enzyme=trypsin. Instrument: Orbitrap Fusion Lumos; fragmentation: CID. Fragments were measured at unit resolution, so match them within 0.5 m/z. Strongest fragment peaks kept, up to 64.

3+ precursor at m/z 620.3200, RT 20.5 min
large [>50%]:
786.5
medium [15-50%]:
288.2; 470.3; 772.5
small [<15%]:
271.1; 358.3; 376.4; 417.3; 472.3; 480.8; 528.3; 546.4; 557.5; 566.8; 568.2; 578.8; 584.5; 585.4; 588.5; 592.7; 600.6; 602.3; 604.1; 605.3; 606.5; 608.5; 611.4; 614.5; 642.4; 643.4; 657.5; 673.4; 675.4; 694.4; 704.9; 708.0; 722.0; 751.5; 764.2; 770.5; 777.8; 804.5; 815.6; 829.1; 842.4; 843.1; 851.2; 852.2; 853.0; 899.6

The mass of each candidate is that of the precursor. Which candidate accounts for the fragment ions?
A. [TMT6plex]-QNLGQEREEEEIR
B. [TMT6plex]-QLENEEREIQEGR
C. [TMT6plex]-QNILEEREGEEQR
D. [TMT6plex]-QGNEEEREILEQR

A. b and y ions matched in the spectrum: 20 for A, 6 for B, 6 for C and 5 for D.

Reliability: 99%
Marked peaks:
m/z 288.2: y2
m/z 417.3: y3
m/z 546.4: y4
m/z 675.4: y5
m/z 804.5: y6
m/z 480.8: y7^2
m/z 751.5: y12^2
m/z 472.3: b2
m/z 585.4: b3
m/z 642.4: b4
m/z 770.5: b5
m/z 899.6: b6
m/z 657.5: b9^2
m/z 722.0: b10^2
m/z 786.5: b11^2
m/z 843.1: b12^2